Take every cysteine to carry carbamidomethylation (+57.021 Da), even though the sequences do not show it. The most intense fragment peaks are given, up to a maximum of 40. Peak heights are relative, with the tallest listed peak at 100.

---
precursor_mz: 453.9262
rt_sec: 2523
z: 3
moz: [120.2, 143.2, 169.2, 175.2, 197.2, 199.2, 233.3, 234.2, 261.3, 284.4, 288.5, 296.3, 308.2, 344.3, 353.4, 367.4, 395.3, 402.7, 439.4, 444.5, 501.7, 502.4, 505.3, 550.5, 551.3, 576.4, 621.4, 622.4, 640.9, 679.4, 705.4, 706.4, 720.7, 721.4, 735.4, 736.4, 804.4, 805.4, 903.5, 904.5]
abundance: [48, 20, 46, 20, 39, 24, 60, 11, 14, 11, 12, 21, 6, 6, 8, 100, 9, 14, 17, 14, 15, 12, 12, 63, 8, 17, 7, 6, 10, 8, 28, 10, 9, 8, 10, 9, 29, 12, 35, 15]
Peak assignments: y1+ at 175.2, y4+ at 505.3, y5+ at 576.4, y6+ at 705.4, y6++ at 353.4, y7+ at 804.4, y7++ at 402.7, y8+ at 903.5, y9++ at 501.7, y10++ at 550.5, y10+++ at 367.4, b2+ at 261.3, y6-H2O++ at 344.3, b4-H2O+ at 439.4, a2+ at 233.3, imm(F) at 120.2, y6+ M+1 at 706.4, y7+ M+1 at 805.4, y8+ M+1 at 904.5
First choice: FLPVVVEASKDR
Match probability: 99%
Modified residues: none
Formula: C62H102N16O18
Matched intensity: 64%
Bonds covered: 8 of 11
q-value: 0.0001
Source protein: Serine/threonine-protein phosphatase 2A 65 kDa regulatory subunit A alpha isoform (PP2AA1, Q38845)
Protein positions: 515-526
Precursor neutral mass: 1358.757 Da
Residues whose order the peaks leave open: F1-L2, S9-D11

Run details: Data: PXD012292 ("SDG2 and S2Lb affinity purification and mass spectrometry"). Sample species: Arabidopsis thaliana. Experimental condition: material: seedlings; time: 10 days old. The protease used was trypsin. The spectra were recorded on Orbitrap Fusion. Fragments were measured at unit resolution, so match them within 0.5 m/z.